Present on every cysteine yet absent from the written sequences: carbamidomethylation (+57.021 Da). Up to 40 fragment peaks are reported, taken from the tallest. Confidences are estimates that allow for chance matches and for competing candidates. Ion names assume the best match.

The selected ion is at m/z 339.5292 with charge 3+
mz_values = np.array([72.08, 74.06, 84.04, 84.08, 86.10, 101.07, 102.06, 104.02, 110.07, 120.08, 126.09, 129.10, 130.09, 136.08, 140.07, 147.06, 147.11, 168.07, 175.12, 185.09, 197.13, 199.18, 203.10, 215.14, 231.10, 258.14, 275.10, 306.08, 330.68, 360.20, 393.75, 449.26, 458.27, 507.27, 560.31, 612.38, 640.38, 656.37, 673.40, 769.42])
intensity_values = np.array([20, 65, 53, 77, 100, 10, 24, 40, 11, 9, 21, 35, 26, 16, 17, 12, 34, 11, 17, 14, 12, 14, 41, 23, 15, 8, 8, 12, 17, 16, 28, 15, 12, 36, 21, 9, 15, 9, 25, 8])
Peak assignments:
86.10,imm L/I
84.08,imm K-NH3
74.06,y1^2+
84.04,imm E-H2O
203.10,a2
129.10,y1-H2O
147.11,y1
393.75,y6^2+
130.09,y1-NH3
673.40,y5
102.06,imm E
560.31,y4
449.26,y7-H2O^2+
231.10,b2
458.27,y7^2+
101.07,imm Q
656.37,y5-NH3
258.14,y2-H2O
Suggested sequence: TELIRQEK
Match probability: 0.99
Mods: none
Formula: C43H77N13O15
Theoretical neutral mass: 1015.5662 Da
Intensity explained: 63%
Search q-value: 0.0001
Source protein: Spectrin beta chain (Sptbn2, Q68FG2)
Location: 415-422
Precursor neutral mass: 1015.566 Da
Order taken from the database: R5-E7

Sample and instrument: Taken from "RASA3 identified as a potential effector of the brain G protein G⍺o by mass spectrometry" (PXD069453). The sample analysed here came from Mus musculus. The study asks whether activated Gαo directly binds effector proteins in the brain. Gαo complexes were immunopurified from mouse brain lysates pretreated with GDP or GTPγS, with control IgG immunoprecipitations as negative controls, in triplicate, and analysed by LC-MS/MS to find proteins enriched with active Gαo. Experimental condition: material: whole brain lysate immunoprecipitate; treatment: control IgG IP; extract: gel plug in-gel tryptic digest. Digestion: trypsin. The spectra come from Q Exactive Plus, and fragmentation was by HCD.